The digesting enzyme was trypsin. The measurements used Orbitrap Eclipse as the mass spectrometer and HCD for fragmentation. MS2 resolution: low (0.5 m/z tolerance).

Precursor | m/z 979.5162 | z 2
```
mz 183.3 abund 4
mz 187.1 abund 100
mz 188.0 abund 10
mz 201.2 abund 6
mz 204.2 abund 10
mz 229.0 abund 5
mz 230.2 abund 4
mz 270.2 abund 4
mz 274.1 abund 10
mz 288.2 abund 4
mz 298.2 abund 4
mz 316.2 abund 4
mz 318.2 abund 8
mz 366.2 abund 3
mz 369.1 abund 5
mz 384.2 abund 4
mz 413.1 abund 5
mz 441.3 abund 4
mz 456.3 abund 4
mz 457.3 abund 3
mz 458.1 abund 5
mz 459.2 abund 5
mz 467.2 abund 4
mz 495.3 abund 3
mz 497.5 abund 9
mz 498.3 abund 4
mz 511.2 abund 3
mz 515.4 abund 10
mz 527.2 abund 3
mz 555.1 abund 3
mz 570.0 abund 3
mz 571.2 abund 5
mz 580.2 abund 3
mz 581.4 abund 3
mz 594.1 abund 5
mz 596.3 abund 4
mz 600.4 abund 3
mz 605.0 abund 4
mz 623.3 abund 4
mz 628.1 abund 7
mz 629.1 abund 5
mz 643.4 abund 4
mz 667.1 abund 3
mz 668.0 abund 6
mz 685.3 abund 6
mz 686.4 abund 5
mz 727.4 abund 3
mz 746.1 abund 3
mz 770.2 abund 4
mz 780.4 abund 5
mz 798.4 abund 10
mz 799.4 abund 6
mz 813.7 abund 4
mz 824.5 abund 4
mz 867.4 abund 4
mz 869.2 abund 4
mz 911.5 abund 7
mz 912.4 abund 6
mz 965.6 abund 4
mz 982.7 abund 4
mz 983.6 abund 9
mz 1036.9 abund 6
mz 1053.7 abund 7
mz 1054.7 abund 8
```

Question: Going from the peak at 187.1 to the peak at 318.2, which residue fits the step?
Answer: The separation is 131.1, consistent with methionine (M) at residue mass 131.0.

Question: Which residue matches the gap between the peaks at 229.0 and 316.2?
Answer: Peak-to-peak difference 87.2; matches serine (S), residue mass 87.0.

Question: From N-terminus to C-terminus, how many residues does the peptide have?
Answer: It has 21 residues.

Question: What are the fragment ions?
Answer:
y2	187.1
y3	318.2
b2	229.0
b3	316.2
b5	458.1
b8	685.3
b9	798.4
b10	911.5
b4-H2O	369.1
b9-H2O	780.4
a2	201.2
a3	288.2
a7	600.4
b9 13C	799.4
b10 13C	912.4

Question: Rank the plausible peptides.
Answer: DLSAAGIGLLAAATQSLSMPA, secure

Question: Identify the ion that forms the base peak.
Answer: It is y2 at m/z 187.1: the last 2 residues (PA), charge 1+.

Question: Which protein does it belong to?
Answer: Matrin-3 (Matr3, Q8K310), residues 20 to 40 (shared; other genes: 1).